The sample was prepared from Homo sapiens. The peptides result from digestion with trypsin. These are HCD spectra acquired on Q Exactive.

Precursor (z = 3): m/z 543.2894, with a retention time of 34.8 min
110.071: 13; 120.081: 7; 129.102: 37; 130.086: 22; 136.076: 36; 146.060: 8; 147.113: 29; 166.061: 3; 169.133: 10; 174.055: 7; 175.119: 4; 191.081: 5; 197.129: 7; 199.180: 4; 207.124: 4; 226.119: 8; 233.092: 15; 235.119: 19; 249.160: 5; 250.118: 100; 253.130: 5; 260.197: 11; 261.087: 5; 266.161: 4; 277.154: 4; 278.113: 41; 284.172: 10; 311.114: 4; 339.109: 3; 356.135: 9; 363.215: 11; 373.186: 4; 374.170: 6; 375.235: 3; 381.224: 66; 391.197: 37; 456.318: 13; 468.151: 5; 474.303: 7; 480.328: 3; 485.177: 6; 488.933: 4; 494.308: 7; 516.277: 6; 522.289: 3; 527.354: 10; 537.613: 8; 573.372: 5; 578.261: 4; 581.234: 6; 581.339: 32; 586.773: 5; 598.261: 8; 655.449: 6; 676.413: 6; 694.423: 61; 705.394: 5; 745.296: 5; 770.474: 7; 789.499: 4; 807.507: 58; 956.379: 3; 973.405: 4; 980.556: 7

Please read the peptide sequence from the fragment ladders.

Taking the precursor at m/z 543.2894 with its charge of 3+, we get a neutral mass of 1626.846 Da.

y series, read from the C-terminus, beginning at water plus a proton (19.018):
y1 147.113: +128.095 = K
y2 260.197: +113.084 = L/I
y4 456.318: +196.121 = a gap consistent with P + V
y5 527.354: +71.036 = A
y6 655.449: +128.095 = K
y7 770.474: +115.025 = D
MH+ - last y ion: 857.38 = an open gap

b series, read from the N-terminus, beginning at a proton (1.007):
b? 356.135: +355.128 = an open gap
b? 485.177: +129.042 = E
b? 598.261: +113.084 = L/I
b? 745.296: +147.035 = M(+15.99)
b? 973.405: +228.109 = a gap consistent with D + L/I, or E + V, or M + P

Given the precursor mass, the b ion at 745.296 and the y ion at 770.474 break bonds that are 113.09 apart: L/I

So far the sequence reads {355.128}ELM[+15.9949]LDKA{196.121}LK, with masses in place of the unread parts. Mass does not tell L from I, so L stands for either.

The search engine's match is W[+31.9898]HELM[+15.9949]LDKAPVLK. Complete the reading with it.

The gap of 355.128 is W[+31.9898]H, calculated 355.128.
The gap of 196.121 is PV, calculated 196.121.
Whole peptide: calculated 1626.844 Da, measured 1626.846.

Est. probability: 90%
What each peak is: y1 (147.113), y2 (260.197), y4 (456.318), y5 (527.354), y6 (655.449), y7 (770.474), y12^2 (705.394), b2 (356.135), b3 (485.177), b4 (598.261), b5 (745.296), b7 (973.405), b9^2 (586.773), y1-H2O (129.102), y1-NH3 (130.086), b9-NH3^2 (578.261), a1 (191.081), parent-NH3^3 (537.613), H immonium (110.071)